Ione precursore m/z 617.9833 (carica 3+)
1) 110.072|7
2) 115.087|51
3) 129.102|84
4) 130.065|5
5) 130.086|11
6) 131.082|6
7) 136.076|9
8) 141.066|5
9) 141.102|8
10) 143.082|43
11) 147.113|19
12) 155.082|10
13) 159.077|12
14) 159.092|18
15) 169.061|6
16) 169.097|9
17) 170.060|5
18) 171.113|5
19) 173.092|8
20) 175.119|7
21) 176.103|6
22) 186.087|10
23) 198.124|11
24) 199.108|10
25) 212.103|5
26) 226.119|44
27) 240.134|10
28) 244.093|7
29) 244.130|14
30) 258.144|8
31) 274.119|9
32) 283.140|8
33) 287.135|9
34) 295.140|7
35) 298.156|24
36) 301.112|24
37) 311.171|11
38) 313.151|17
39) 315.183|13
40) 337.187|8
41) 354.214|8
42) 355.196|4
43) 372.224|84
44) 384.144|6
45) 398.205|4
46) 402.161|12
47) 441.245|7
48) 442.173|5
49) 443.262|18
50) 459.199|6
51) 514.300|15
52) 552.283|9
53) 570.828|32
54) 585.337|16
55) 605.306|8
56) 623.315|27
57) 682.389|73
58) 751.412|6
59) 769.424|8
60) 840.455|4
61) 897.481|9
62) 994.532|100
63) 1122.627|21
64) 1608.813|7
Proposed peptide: AATGQDWKPGASPAAAPQK (confident)
Mods: none | Elemental formula: C81H126N24O26 | Error: +0.3 ppm | Bonds covered: 13 of 18 | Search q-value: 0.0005 | Neutral mass: 1850.928 Da
Peak identities:
* 147.113 = y1
* 372.224 = y3
* 443.262 = y4
* 514.300 = y5
* 585.337 = y6
* 682.389 = y7
* 769.424 = y8
* 840.455 = y9
* 897.481 = y10
* 994.532 = y11
* 1122.627 = y12
* 1608.813 = y16
* 143.082 = b2
* 244.130 = b3
* 129.102 = y1-H2O
* 130.086 = y1-NH3
* 258.144 = y2-NH3
* 354.214 = y3-H2O
* 355.196 = y3-NH3
* 751.412 = y8-H2O
* 226.119 = b3-H2O
* 283.140 = b4-H2O
* 115.087 = a2
* 131.082 = internal-TG-CO
* 141.066 = internal-TG-H2O
* 141.102 = internal-PA-CO
* 155.082 = internal-PG
* 159.077 = internal-TG
* 169.097 = internal-PA
* 173.092 = internal-AT
* 186.087 = internal-GQ
* 240.134 = internal-PAA
* 244.093 = internal-QD
* 287.135 = internal-TGQ
* 301.112 = internal-GQD
* 311.171 = internal-PAAA
* 313.151 = internal-PGAS
* 315.183 = internal-WK
* 402.161 = internal-TGQD
* 159.092 = immonium W

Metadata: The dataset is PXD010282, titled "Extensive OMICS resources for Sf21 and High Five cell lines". The study covers Spodoptera frugiperda and Trichoplusia ni. Experimental condition: strain: Sf21; material: cells; extract: tryptic peptides, high pH reversed-phase prefractionated; method: MaxQuant Andromeda peak list, HCD FTMS. Proteins were digested with trypsin. Charge deconvolution was applied to those fragments whose charge was readable.